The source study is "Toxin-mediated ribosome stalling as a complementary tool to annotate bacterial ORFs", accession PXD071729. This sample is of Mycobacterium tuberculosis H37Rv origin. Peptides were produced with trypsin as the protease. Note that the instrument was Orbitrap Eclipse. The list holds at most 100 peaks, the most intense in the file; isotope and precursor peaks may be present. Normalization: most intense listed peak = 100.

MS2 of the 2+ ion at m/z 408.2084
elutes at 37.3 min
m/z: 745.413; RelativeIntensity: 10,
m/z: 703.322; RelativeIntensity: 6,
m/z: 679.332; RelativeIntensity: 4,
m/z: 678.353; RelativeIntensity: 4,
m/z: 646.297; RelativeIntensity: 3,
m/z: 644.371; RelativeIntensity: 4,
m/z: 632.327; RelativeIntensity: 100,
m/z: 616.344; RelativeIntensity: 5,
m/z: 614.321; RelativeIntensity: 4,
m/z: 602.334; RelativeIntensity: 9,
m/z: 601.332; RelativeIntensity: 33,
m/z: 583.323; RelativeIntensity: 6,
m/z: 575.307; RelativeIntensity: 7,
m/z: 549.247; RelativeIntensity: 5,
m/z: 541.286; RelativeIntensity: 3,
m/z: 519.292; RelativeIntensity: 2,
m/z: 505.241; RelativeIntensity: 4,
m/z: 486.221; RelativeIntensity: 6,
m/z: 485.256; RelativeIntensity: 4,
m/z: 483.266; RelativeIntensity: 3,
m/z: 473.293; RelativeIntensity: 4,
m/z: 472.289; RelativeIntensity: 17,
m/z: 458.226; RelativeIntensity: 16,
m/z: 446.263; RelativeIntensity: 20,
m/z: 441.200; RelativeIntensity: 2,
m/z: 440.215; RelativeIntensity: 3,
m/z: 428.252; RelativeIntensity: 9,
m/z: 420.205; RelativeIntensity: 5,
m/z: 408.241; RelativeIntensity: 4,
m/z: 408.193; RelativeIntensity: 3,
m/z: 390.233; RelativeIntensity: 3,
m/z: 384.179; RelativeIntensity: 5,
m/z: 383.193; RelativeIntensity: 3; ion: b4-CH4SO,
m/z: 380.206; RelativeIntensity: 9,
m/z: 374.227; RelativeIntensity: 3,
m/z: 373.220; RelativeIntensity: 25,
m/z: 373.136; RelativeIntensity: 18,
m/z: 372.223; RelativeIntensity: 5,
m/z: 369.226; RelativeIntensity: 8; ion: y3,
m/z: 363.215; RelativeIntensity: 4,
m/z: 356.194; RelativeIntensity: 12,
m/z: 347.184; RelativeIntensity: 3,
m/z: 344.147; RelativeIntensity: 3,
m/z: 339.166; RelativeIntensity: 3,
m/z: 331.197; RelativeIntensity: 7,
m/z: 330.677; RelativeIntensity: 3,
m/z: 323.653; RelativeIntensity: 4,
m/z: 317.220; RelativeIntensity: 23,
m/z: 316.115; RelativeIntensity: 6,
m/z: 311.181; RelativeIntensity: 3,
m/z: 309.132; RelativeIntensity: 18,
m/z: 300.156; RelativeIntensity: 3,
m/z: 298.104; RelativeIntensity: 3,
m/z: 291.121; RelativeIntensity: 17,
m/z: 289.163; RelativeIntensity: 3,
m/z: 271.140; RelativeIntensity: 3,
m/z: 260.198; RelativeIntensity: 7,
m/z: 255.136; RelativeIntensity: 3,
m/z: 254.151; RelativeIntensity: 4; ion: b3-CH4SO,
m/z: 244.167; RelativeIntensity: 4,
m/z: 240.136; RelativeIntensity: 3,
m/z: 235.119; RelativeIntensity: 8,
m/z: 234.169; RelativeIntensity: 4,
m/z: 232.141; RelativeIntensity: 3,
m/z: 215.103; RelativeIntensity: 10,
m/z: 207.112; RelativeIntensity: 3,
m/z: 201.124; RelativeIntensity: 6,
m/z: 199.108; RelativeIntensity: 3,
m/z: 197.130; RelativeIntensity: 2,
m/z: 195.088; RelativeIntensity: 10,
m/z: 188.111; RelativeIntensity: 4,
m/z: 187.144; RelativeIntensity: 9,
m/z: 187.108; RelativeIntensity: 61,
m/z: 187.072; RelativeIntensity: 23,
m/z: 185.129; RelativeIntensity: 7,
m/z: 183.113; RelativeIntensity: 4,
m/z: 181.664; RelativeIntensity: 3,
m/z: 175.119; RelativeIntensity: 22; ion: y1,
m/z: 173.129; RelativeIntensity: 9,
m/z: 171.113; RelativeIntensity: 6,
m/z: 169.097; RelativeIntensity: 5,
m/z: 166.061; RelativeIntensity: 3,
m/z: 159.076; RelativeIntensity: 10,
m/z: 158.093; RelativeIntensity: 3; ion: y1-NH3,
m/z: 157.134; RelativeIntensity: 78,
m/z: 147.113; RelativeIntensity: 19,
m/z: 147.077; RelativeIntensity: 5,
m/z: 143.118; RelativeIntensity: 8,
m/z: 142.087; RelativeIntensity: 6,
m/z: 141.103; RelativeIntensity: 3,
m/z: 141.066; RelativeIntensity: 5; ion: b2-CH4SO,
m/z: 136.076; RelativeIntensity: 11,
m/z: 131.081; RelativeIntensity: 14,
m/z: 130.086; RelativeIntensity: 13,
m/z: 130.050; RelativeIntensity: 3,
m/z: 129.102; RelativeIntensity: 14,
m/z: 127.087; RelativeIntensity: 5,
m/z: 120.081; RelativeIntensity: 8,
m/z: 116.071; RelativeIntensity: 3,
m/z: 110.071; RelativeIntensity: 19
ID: M(ox)GLEPPR
Confidence: likely
Probably co-isolated: ALGEEGIK, 2+, precursor 408.73. Ions: y1 147.113, b2 185.129, y2 260.198, y3 317.220, y4 446.263, y5 575.307, y6 632.327, y7 745.413